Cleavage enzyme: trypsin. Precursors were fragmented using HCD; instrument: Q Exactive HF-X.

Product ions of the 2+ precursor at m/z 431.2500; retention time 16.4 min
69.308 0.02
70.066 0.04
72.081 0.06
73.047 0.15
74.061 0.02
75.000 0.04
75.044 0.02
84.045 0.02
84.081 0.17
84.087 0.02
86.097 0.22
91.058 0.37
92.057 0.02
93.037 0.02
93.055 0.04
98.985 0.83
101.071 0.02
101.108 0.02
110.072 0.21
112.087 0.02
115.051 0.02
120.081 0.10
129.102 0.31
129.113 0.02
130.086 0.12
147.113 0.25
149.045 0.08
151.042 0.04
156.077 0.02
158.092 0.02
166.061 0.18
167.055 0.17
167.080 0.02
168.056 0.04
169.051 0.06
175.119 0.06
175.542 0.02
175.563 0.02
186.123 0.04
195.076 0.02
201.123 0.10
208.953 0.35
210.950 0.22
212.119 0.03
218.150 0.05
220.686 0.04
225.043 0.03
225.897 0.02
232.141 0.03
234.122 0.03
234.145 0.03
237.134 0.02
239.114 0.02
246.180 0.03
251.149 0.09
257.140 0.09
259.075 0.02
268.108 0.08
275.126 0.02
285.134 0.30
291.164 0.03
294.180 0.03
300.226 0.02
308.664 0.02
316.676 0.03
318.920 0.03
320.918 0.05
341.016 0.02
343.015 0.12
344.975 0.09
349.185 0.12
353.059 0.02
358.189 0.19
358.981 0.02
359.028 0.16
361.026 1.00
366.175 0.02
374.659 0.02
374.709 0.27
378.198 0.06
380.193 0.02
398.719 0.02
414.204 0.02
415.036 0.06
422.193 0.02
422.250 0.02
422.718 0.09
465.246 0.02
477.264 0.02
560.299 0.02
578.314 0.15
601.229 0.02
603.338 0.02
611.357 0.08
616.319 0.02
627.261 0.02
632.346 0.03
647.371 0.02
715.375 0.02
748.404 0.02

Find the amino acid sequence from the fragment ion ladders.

In neutral form, the 2+ precursor at m/z 431.2500 has a mass of 860.485 Da.

Start at 19.018 (water plus a proton) and follow the y series from the C-terminus:
y1 147.113: +128.095 = K
y2 246.180: +99.067 = V
y? 611.357: +365.177 = residues not identified by this step
y? 748.404: +137.047 = H
Spacing between the final y ion and MH+: 113.09 = L/I

From a start of one proton (1.007), the b ions read from the N-terminal end:
b2 251.149: +250.142 = a gap that could be H + L/I
b3 380.193: +129.044 = E
b5 616.319: +236.126 = a gap that could be H + V
Beyond the last b ion, up to the whole peptide (MH+, less water): 227.16 = a gap that could be K + V

What the steps support is LHE{236.126}VK; they leave the rest open. L = Leu or Ile.

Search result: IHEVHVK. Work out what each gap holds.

236.126 = VH (calculated 236.127)
Total: 860.487 Da calculated, 860.485 Da from the precursor.

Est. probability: 0.95
Peak annotations:
72.081  imm. V
84.045  imm. E-H2O
84.081  imm. K-NH3
86.097  imm. L/I
101.108  imm. K
110.072  imm. H
129.102  y1-H2O
130.086  y1-NH3
147.113  y1
246.180  y2
251.149  b2
308.664  b5(2+)
374.709  y6(2+)
380.193  b3
422.250  parent-H2O(2+)
611.357  y5
616.319  b5
748.404  y6
Apparently also in the isolation window: FHTVSGSK (2+), giving y2 234.145, b2 285.134, y3 291.164, y4 378.198, y5 477.264, y6 578.314, y7 715.375